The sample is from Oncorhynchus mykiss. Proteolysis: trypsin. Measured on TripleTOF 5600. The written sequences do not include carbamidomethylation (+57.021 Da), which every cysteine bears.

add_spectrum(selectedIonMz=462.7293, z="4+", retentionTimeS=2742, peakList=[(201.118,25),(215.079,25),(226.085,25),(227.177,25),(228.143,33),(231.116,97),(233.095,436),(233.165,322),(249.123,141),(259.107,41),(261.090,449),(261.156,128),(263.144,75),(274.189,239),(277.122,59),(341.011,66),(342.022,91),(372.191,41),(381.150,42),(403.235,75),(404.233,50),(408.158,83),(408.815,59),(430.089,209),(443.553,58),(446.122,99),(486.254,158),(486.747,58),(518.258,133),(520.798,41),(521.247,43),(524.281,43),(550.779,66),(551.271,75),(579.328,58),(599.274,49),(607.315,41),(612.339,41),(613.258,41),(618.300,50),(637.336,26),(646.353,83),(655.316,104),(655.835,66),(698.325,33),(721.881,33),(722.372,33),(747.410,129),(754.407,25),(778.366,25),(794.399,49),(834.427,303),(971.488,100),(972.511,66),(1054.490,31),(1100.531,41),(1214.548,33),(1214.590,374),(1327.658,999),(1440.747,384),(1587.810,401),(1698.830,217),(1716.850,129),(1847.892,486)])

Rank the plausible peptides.
  MEFLLNEHSTKDEVR | 0.99

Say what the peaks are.
y2: 274.189
y3: 403.235
y4: 518.258
y5: 646.353
y6: 747.410
y7: 834.427
y8: 971.488
y8++: 486.254
y9: 1100.531
y9++: 550.779
y10: 1214.590
y11: 1327.658
y12: 1440.747
y13: 1587.810
y13++: 794.399
y14: 1716.850
b2: 261.090
b3: 408.158
b4: 521.247
y10-NH3++: 599.274
y11-H2O++: 655.316
y14-H2O: 1698.830
a2: 233.095
parent: 1847.892
internal LL: 227.177
internal NEH: 381.150

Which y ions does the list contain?
y2, y3, y4, y5, y6, y7, y8, y9, y10, y11, y12, y13 and y14.

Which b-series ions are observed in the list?
b2, b3 and b4.

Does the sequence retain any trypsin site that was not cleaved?
missed=1; after K11.

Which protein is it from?
Collagen alpha-3(VI) chain (A0A8C7T7K8), residues 3939 to 3953 (shared; other genes: 5).